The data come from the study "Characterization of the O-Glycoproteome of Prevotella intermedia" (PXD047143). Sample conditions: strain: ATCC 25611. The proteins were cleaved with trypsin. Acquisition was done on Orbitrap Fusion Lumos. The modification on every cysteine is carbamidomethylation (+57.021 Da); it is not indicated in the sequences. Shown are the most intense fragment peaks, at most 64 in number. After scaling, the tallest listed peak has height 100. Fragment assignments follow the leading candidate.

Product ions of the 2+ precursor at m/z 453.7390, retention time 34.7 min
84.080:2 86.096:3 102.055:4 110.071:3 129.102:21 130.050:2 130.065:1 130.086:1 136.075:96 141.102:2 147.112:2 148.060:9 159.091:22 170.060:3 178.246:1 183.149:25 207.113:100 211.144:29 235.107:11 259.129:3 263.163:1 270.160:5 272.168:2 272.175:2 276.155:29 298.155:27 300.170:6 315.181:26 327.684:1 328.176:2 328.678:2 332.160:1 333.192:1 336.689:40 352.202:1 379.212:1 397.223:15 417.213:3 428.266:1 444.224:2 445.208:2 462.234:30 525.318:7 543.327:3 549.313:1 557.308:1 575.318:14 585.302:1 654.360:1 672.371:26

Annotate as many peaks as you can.
148.060 y(1) +E
276.155 y(2) +K
462.234 y(3) +W
575.318 y(4) +L
672.371 y(5) +P
336.689 y(5)++
235.107 b(2) +AY
332.160 b(3) +P
130.050 y(1)-H2O
259.129 y(2)-NH3
444.224 y(3)-H2O
445.208 y(3)-NH3
557.308 y(4)-H2O
654.360 y(5)-H2O
327.684 y(5)-H2O++
328.176 y(5)-NH3++
207.113 a(2)
183.149 internal PL-CO
211.144 internal PL
272.175 internal LW-CO
300.170 internal LW
315.181 internal WK
397.223 internal PLW
428.266 internal LWK
525.318 internal PLWK
84.080 immonium K-NH3
86.096 immonium L/I
102.055 immonium E
136.075 immonium Y
159.091 immonium W

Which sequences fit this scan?
1) AYPLWKE	0.98

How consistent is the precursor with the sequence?
Error -1.4 ppm vs. calculated m/z 453.7396.

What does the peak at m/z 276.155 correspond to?
Ion y(2) is the peak at m/z 276.155: the last 2 residues (KE), charge 1+.